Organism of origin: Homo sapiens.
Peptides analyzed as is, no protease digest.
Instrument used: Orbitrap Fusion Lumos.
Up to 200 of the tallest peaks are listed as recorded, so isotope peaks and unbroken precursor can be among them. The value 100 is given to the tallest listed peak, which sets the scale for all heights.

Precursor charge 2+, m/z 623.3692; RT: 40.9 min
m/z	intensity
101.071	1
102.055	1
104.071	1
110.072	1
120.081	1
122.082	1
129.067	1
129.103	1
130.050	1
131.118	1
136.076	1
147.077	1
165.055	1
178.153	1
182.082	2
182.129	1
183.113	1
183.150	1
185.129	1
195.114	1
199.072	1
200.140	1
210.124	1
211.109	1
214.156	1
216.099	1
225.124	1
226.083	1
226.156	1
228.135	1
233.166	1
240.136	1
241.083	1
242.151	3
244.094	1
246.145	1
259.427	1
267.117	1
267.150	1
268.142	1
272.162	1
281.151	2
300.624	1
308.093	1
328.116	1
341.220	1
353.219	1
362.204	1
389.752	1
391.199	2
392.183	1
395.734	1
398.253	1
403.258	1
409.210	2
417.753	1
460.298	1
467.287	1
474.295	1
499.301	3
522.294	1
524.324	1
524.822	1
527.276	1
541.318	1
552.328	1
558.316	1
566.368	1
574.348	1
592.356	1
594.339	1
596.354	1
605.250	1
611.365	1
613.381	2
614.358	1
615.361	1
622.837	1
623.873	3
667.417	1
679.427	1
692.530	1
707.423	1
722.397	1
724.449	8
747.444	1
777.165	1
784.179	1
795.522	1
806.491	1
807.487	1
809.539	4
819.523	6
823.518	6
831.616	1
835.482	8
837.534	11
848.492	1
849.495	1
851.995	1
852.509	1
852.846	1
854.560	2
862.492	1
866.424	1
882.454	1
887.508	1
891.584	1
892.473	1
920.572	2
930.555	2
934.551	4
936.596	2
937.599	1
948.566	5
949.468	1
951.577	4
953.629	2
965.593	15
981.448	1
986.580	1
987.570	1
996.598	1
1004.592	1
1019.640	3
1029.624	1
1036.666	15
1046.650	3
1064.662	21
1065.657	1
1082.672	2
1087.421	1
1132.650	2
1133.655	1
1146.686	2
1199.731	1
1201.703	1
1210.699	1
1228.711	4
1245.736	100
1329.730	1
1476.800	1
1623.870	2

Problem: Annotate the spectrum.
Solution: y1 at 182.08, y2 at 281.15, y3 at 409.21, y4 at 522.29, y6 at 747.44, y7 at 848.49, y8 at 1004.59, y9 at 1132.65, b2 at 242.15, b3 at 398.25, b4 at 499.30, b5 at 596.35, b6 at 724.45, b7 at 837.53, b8 at 965.59, b9 at 1064.66, y3-H2O at 391.20, y3-NH3 at 392.18, y8-H2O at 986.58, y8-NH3 at 987.57, y9-NH3^2+ at 558.32, b2-NH3 at 225.12, b6-NH3 at 707.42, b7-H2O at 819.52, b8-NH3 at 948.57, b8-H2O^2+ at 474.30, b9-H2O at 1046.65, b9-NH3^2+ at 524.32, a2 at 214.16, a7 at 809.54, a8 at 937.60, a9 at 1036.67, parent at 1245.74, IQV internal at 341.22, PKIQV internal at 566.37, immonium Q at 101.07, immonium Y at 136.08, y7 M+1 at 849.50, b9 M+1 at 1065.66, y9 M+1 at 1133.66

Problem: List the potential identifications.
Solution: IQRTPKIQVY
Match confidence: 0.99

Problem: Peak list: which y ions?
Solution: y1, y2, y3, y4, y6, y7, y8 and y9.

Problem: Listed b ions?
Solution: b2, b3, b4, b5, b6, b7, b8 and b9.